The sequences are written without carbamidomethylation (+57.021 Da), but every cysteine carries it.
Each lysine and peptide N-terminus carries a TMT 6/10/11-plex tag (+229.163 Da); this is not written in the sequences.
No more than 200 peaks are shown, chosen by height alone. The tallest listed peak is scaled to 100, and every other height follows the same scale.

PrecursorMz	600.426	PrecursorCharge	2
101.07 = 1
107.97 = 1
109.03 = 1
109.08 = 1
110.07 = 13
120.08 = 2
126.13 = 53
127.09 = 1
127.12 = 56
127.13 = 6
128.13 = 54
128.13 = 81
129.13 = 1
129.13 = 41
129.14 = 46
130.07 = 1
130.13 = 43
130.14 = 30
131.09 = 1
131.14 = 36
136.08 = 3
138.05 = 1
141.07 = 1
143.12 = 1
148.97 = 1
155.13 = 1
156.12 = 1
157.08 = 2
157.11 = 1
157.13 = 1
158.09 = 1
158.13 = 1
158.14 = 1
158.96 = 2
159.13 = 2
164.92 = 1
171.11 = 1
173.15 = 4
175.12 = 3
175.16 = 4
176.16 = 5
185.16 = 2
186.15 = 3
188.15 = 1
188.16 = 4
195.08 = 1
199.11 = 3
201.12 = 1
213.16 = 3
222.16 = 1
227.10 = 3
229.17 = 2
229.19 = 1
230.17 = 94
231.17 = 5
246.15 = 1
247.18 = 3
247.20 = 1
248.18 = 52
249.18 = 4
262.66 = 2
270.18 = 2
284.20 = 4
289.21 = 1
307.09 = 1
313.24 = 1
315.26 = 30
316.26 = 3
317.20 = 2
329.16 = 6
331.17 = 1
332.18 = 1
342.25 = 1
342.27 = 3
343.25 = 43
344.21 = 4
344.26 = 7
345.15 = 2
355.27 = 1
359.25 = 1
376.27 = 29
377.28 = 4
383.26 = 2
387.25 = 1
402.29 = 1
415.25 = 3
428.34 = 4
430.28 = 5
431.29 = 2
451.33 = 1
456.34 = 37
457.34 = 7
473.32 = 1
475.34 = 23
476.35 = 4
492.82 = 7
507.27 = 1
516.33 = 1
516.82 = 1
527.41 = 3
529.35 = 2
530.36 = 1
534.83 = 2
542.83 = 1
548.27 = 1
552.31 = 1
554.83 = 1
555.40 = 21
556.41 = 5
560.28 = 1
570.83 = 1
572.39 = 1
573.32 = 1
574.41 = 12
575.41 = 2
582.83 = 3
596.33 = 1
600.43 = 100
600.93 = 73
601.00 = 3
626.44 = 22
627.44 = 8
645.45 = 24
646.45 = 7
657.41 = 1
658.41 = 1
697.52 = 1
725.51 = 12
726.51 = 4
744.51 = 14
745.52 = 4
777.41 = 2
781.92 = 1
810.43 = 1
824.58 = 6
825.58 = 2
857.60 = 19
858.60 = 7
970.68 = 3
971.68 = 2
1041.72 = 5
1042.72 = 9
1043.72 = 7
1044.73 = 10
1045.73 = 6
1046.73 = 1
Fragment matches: 376.27 is y1 | 475.34 is y2 | 574.41 is y3 | 645.45 is y4 | 744.51 is y5 | 857.60 is y6 | 343.25 is b1 | 456.34 is b2 | 555.40 is b3 | 626.44 is b4 | 725.51 is b5 | 824.58 is b6 | 359.25 is y1-NH3 | 315.26 is a1 | 428.34 is a2 | 527.41 is a3 | 697.52 is a5 | 600.43 is precursor(2+) | 143.12 is int(VA-CO) | 171.11 is int(VA) | 185.16 is int(LV-CO) | 213.16 is int(LV) | 270.18 is int(VAV) | 284.20 is int(LVA) | 383.26 is int(LVAV) | 230.17 is cleaved tag | 126.13 is tag reporter | 127.12 is tag reporter | 127.13 is tag reporter | 128.13 is tag reporter | 128.13 is tag reporter | 129.13 is tag reporter | 129.13 is tag reporter | 129.14 is tag reporter | 130.13 is tag reporter | 130.14 is tag reporter | 131.14 is tag reporter | 231.17 is cleaved tag 13C | 316.26 is a1 13C | 344.26 is b1 13C | 377.28 is y1 13C | 457.34 is b2 13C | 476.35 is y2 13C | 556.41 is b3 13C | 575.41 is y3 13C | 600.93 is precursor(2+) 13C | 627.44 is b4 13C | 646.45 is y4 13C | 726.51 is b5 13C | 745.52 is y5 13C | 825.58 is b6 13C | 858.60 is y6 13C
Likeliest peptide: ILVAVVK (99%)
Modifications: only the fixed ones
Formula: C52[13C]8H108N10[15N]2O12
Share of listed intensity explained: 82%
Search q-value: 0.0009
Residues whose order the peaks leave open: none

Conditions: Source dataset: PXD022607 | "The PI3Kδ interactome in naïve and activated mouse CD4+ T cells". The sample derives from Mus musculus. Affinity purification of biotin-tagged PI3K p110δ from primary mouse CD4+ T cells, compared with control purifications from BirA-only mice, identifies the p110δ interactome. Purifications from unstimulated and TCR-stimulated cells were compared, and the interactome of naïve CD4+ T cells was compared with that of IL-2-expanded T cell blasts. Three independent experiments were TMT10plex-labelled and pooled. The sample: material: CD4+ T cell blasts; extract: streptavidin affinity purification; mixed: p110δ-AviTag vs control pull-down, unstimulated vs TCR-stimulated. Enzymatic digestion was performed using trypsin. MS instrument: Q Exactive Plus | fragmentation: HCD.